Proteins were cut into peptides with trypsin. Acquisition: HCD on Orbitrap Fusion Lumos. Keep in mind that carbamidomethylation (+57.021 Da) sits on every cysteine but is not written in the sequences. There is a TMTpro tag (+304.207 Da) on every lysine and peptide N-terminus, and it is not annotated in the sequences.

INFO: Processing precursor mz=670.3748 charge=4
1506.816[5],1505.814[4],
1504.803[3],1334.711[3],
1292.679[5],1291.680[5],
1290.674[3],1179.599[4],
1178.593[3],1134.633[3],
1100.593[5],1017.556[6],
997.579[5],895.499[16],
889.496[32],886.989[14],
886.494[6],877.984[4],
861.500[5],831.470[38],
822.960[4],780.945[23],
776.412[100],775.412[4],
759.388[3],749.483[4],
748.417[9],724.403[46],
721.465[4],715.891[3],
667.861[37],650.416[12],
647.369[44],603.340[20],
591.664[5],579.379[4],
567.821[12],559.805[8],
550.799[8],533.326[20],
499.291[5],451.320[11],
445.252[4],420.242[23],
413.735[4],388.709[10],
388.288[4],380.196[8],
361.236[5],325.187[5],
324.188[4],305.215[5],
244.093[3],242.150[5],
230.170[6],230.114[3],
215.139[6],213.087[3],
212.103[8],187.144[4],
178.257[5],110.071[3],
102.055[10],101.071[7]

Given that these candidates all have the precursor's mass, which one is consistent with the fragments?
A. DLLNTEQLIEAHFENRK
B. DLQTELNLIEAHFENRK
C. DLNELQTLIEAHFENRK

Answer: C

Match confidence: secure, 99%
What each peak is:
imm(Q): 101.071
imm(E): 102.055
imm(H): 110.071
internal-TL-CO: 187.144
internal-QT-H2O: 212.103
internal-TL: 215.139
internal-QT: 230.114
internal-LQ: 242.150
internal-NE: 244.093
intact tag: 305.215
y3++: 361.236
b1+: 420.242
y1+: 451.320
y5++: 499.291
b2+: 533.326
y6++: 567.821
y7++: 603.340
b3+: 647.369
y8++: 667.861
y9-NH3++: 715.891
y3+: 721.465
y9++: 724.403
a4+: 748.417
b4-NH3+: 759.388
b4+: 776.412
y10++: 780.945
y11-NH3++: 822.960
y11++: 831.470
a5+: 861.500
y12-H2O++: 886.494
y12-NH3++: 886.989
b5+: 889.496
y12++: 895.499
y5+: 997.579
b6+: 1017.556
b7-H2O+: 1100.593
y6+: 1134.633
y8+: 1334.711